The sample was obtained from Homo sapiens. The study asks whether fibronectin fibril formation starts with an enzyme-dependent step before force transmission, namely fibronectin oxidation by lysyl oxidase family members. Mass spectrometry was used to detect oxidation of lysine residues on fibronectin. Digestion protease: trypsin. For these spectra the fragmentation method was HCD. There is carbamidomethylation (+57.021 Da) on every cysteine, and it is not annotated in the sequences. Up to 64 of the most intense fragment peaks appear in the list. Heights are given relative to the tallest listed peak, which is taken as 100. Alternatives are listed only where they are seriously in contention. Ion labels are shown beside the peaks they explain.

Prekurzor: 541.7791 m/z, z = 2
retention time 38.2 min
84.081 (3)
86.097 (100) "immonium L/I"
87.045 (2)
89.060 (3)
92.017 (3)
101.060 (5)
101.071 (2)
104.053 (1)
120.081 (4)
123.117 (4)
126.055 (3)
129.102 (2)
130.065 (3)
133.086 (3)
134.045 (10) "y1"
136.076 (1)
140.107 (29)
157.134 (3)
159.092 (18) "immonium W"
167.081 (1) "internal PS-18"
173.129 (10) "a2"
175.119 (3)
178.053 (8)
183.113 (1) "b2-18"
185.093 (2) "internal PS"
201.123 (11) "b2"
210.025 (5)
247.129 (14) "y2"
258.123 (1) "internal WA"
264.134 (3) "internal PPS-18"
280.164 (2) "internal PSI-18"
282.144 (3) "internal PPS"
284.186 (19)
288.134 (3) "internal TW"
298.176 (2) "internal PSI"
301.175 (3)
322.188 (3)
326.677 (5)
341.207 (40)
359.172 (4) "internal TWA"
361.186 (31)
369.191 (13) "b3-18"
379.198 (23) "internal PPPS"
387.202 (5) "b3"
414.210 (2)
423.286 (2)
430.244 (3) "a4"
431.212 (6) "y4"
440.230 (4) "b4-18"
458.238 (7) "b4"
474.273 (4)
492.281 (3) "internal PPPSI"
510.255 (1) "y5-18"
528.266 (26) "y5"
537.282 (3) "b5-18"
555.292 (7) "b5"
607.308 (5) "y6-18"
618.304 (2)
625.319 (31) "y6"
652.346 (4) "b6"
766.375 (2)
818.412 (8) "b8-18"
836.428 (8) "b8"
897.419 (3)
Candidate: VTWAPPPSID
How sure: confident
Molecular formula: C51H75N11O15
Monoisotopic mass: 1081.5444 Da
Source protein: Fibronectin (FN1, P02751)
Organism: Homo sapiens
Observed mass: 1081.544 Da